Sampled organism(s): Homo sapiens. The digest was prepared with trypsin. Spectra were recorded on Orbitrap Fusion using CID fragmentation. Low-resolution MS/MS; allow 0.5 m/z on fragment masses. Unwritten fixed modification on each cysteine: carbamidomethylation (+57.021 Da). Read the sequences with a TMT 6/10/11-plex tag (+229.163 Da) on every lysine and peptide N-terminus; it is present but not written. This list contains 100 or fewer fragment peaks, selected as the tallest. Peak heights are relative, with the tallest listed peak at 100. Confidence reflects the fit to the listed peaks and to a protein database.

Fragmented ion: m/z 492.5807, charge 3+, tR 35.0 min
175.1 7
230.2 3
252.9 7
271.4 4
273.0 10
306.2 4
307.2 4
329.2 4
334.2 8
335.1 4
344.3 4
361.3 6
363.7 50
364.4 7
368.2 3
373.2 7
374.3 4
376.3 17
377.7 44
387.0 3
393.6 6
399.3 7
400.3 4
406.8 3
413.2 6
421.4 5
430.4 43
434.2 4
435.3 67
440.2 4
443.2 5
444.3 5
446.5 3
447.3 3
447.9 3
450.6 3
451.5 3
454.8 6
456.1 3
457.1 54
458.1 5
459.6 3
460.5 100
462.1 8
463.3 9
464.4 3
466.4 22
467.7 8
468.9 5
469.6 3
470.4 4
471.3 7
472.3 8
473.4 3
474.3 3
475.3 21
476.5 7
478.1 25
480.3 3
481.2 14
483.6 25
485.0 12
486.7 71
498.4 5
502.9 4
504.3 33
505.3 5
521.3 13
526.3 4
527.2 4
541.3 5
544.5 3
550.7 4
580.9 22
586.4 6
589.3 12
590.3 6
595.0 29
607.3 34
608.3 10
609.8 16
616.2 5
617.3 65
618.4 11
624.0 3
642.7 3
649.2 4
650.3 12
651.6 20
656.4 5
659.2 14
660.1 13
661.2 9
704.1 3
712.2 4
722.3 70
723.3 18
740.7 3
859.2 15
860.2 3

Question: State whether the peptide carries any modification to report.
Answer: None to report.

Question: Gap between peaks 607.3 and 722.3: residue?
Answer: The gap comes to 115.0. The residue that fits is aspartate (D), residue mass 115.0.

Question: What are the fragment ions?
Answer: 175.1 y1 | 344.3 b1 | 377.7 b4^2 | 430.4 y7^2 | 435.3 y3 or b5^2 | 475.3 y4-NH3 | 476.5 y4-NH3 13C | 504.3 b2 | 505.3 b2 13C | 521.3 b7^2 | 589.3 a3 or y5-H2O | 595.0 b8^2 | 607.3 y5 | 608.3 y5 13C | 617.3 b3 | 618.4 b3 13C | 651.6 b9^2 | 722.3 y6 | 723.3 y6 13C | 859.2 y7 | 860.2 y7 13C

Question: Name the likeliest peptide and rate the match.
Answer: NCLHDDGFLR
Assignment confidence: near certain